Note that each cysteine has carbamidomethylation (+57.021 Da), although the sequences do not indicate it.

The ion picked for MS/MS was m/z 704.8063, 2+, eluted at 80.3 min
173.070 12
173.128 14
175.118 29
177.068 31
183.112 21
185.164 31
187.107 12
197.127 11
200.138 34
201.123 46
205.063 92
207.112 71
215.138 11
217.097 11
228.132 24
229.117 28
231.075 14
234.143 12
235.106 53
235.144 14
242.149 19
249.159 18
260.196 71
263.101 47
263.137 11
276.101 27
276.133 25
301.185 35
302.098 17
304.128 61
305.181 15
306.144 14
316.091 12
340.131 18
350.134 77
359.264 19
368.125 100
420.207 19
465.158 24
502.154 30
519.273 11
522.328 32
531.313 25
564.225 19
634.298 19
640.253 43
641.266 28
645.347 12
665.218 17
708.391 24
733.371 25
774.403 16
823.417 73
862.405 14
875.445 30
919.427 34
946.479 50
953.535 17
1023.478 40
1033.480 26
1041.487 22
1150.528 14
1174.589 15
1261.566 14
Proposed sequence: M(+15.99)GYW(+31.99)DADYVIK (90%)
Calculated mass: 1407.6017 Da
Precursor error: -2.6 ppm
Explained intensity: 39%
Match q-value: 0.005
Neutral mass: 1407.598 Da
Residues whose order the peaks leave open: A6-D7, I10-K11
Fragment ions: 177.068 (a2) | 205.063 (b2) | 260.196 (y2) | 302.098 (int DAD) | 304.128 (b3-CH4SO) | 340.131 (a3) | 350.134 (int ADY) | 359.264 (y3) | 368.125 (b3) | 465.158 (int DADY) | 522.328 (y4) | 708.391 (y6) | 823.417 (y7) | 1023.478 (y8-H2O) | 1041.487 (y8) | 1261.566 (y10)

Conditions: Digestion was done with trypsin. Spectra from Q Exactive.